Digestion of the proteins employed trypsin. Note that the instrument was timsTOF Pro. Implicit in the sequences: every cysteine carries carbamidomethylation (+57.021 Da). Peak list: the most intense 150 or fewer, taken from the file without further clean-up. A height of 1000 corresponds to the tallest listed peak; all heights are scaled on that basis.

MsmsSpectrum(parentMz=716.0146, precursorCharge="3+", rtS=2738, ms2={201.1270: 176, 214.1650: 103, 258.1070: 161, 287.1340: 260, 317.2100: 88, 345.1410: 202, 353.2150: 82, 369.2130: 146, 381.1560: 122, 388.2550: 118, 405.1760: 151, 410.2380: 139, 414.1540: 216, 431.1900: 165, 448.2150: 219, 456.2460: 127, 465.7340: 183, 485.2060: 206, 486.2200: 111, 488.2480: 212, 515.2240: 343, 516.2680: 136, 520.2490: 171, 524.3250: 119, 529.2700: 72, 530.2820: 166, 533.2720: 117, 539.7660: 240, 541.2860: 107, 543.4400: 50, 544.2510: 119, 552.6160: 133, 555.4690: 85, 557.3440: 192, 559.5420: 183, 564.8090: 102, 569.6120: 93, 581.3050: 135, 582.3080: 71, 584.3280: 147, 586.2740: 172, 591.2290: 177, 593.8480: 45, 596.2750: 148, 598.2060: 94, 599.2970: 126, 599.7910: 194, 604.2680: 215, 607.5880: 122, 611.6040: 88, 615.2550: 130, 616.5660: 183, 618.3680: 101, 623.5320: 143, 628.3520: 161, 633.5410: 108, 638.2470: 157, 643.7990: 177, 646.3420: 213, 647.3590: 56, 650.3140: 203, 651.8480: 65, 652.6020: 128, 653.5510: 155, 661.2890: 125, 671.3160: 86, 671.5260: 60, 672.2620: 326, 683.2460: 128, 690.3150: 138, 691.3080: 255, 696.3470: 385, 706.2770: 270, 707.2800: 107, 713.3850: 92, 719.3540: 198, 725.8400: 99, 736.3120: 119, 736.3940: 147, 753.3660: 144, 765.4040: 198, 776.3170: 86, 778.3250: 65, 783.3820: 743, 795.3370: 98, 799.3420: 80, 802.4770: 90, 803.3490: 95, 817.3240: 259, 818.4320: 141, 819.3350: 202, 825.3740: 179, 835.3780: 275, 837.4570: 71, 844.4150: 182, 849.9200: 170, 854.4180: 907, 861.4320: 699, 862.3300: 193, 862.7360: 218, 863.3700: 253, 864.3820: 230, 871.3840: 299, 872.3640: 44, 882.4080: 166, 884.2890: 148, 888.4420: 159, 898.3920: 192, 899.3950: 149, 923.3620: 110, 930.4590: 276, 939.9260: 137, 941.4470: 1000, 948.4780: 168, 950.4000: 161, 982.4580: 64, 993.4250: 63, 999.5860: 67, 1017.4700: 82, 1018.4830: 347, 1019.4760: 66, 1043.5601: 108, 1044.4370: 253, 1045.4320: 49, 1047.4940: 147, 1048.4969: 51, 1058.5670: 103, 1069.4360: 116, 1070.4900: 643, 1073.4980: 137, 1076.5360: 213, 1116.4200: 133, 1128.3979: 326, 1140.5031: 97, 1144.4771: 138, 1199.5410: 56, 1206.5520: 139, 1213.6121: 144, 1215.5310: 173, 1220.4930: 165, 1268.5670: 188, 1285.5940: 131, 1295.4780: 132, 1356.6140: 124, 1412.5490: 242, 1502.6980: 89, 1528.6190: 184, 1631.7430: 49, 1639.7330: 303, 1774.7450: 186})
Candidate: LVSAQFSQSQESASDTYAVK, 0.90
Modifications: none
Formula: C92H144N24O35
Calculated monoisotopic mass: 2145.0226 Da
Precursor mass error: -0.3 ppm
Order not fixed by the main ion series: L1-F6, S7-Q8, D15-Y17, A18-K20
Fragment assignments: {"287.1340": "SAQ internal", "317.2100": "y3", "353.2150": "b4-18", "599.7910": "y11(2+)", "628.3520": "b6-18", "646.3420": "b6", "696.3470": "y6", "783.3820": "y7", "844.4150": "b8-17", "854.4180": "y8", "861.4320": "b8", "930.4590": "b9-18", "941.4470": "y9", "948.4780": "b9", "1070.4900": "y10", "1076.5360": "b10", "1268.5670": "y12-17", "1285.5940": "y12"}